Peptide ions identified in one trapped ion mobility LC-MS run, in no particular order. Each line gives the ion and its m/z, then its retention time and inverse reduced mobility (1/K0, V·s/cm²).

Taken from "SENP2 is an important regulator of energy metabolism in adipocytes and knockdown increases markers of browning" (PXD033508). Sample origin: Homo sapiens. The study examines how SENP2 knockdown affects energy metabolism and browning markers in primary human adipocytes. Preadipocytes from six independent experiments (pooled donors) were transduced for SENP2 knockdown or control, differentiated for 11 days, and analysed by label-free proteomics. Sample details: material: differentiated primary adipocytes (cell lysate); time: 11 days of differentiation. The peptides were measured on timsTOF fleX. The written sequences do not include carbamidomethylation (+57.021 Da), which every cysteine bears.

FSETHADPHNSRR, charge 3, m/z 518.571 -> 1/K0 0.762, RT 3.9 min
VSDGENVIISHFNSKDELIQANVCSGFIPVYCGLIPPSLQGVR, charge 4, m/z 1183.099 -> 1/K0 0.999, RT 77.2 min
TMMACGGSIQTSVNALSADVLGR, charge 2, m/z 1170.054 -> 1/K0 1.243, RT 66.7 min
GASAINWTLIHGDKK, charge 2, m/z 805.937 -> 1/K0 1.071, RT 26.2 min
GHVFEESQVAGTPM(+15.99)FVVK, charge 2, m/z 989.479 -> 1/K0 1.145, RT 32.1 min
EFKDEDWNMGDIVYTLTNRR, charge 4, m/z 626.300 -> 1/K0 0.863, RT 68.2 min
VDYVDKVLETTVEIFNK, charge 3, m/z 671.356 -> 1/K0 0.843, RT 79.7 min
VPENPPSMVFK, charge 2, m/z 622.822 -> 1/K0 0.915, RT 28.6 min
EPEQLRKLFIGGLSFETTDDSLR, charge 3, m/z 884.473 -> 1/K0 1.089, RT 63.1 min
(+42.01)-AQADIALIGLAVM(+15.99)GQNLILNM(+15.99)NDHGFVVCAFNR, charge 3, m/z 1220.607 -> 1/K0 1.275, RT 80.7 min
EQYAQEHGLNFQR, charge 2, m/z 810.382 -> 1/K0 1.015, RT 15.7 min
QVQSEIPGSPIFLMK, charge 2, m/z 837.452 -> 1/K0 1.043, RT 54.9 min
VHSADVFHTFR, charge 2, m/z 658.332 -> 1/K0 0.962, RT 18.6 min
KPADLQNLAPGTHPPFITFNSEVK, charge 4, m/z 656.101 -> 1/K0 0.924, RT 44.7 min
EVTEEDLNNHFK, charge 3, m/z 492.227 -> 1/K0 0.786, RT 14.7 min
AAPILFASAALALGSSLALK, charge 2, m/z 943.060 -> 1/K0 1.220, RT 80.7 min
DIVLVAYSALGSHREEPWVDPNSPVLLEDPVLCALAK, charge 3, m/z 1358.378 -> 1/K0 1.380, RT 79.3 min
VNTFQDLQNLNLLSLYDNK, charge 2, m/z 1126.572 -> 1/K0 1.214, RT 77.0 min
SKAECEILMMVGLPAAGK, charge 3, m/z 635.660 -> 1/K0 0.865, RT 58.4 min
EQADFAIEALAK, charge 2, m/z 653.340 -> 1/K0 0.919, RT 43.8 min
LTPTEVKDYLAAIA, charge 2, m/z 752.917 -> 1/K0 0.992, RT 70.6 min
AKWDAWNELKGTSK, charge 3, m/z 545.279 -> 1/K0 0.809, RT 28.0 min
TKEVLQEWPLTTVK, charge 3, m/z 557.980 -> 1/K0 0.822, RT 40.8 min
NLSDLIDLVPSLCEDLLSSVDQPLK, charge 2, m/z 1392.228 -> 1/K0 1.392, RT 81.0 min
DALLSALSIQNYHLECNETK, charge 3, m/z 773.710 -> 1/K0 0.981, RT 54.8 min
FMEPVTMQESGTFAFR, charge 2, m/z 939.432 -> 1/K0 1.099, RT 53.4 min
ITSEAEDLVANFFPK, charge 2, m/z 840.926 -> 1/K0 1.035, RT 76.6 min
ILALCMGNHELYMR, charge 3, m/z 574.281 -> 1/K0 0.831, RT 44.1 min
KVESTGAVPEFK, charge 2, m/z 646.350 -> 1/K0 0.944, RT 10.6 min
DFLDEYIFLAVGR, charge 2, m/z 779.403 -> 1/K0 1.055, RT 80.4 min
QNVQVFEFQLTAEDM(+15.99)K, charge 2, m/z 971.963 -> 1/K0 1.097, RT 49.8 min
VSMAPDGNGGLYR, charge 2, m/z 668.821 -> 1/K0 0.932, RT 18.3 min